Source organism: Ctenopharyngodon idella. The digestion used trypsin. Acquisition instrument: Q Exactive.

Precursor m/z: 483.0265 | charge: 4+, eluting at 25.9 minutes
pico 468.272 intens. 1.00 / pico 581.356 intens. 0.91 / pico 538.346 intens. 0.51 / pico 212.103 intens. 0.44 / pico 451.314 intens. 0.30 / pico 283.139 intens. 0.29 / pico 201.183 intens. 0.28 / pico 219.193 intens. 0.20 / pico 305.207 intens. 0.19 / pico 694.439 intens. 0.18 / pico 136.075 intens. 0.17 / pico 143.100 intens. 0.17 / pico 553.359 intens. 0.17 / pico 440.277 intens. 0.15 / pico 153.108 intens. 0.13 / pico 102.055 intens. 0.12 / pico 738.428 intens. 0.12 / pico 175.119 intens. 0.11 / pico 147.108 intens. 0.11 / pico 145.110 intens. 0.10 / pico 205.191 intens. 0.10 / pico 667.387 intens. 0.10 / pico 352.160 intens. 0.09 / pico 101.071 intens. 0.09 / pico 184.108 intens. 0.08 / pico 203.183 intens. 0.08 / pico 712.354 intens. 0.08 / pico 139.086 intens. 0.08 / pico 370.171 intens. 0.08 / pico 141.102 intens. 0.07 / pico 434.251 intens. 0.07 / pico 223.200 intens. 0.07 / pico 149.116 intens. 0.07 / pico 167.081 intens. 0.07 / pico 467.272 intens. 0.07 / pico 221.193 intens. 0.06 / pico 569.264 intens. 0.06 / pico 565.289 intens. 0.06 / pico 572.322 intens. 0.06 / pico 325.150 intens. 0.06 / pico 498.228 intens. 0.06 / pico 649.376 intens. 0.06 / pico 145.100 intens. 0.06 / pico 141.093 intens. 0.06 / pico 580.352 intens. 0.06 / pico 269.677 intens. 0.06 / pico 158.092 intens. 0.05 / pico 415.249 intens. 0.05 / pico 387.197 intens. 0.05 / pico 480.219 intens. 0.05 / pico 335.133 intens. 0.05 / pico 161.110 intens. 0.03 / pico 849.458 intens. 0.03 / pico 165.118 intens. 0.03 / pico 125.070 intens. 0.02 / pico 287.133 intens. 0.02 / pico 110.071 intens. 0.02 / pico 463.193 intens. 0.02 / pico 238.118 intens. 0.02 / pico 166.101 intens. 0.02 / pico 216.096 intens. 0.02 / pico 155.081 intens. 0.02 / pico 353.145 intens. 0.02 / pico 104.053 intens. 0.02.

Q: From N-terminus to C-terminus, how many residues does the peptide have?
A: Number of residues: 12.

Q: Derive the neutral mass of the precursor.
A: Result 1928.077 Da; calc: (m/z − 1.00728) × 4.

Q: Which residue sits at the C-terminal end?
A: Lysine, K.

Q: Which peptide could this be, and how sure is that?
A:
- [iTRAQ8plex]-YLIPNASQAESK[iTRAQ8plex] (confidence 0.90)

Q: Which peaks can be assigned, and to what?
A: 451.314 [y1]; 538.346 [y2]; 269.677 [y2++]; 667.387 [y3]; 738.428 [y4]; 468.272 [b1]; 581.356 [b2]; 694.439 [b3]; 649.376 [y3-H2O]; 849.458 [y5-NH3]; 440.277 [a1]; 553.359 [a2]; 184.108 [int PN-CO]; 212.103 [int PN]; 216.096 [int SQ]; 283.139 [int PNA]; 287.133 [int ASQ]; 370.171 [int PNAS]; 498.228 [int PNASQ]; 569.264 [int PNASQA]; 101.071 [imm. Q]; 102.055 [imm. E]; 136.075 [imm. Y]

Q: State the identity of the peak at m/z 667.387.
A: At m/z 667.387 the ion is y3, which denotes the last 3 residues (ESK), charge 1+.

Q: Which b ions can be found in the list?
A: b1, b2 and b3.

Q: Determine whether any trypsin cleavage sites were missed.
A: Missed sites: 0.